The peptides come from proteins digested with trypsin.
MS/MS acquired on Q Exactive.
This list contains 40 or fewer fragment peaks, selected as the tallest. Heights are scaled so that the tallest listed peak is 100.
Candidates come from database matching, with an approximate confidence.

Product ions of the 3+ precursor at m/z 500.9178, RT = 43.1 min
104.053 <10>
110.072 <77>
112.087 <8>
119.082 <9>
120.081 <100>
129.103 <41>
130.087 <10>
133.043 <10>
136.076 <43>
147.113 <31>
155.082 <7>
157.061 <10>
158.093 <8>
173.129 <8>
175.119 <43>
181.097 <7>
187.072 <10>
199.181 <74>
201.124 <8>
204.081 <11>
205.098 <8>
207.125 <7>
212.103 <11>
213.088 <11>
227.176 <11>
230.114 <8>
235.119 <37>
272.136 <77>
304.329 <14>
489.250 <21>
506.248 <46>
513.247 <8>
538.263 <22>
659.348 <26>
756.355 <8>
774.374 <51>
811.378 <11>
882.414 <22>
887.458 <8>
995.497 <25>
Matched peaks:
175.119	y1
538.263	y4
811.378	y6
882.414	y7
995.497	y8
272.136	b2
506.248	b4
158.093	y1-NH3
489.250	y8-H2O++
207.125	internal PH-CO
213.088	internal DP
235.119	internal PH
110.072	H immonium
112.087	R-NH3 immonium
133.043	C(cam) immonium
136.076	Y immonium
Proposed peptides:
1) RDPHLAC[+57.0215]IAYER, almost certain, 99%
Modifications: carbamidomethylation on C7 | Calculated mass: 1499.7303 Da | Error: +0.8 ppm | Explained intensity: 49% | Backbone bonds with an ion: 6 of 11 | Residues the ladder does not order: R1-D2, P3-H4, C7-I8, A9-E11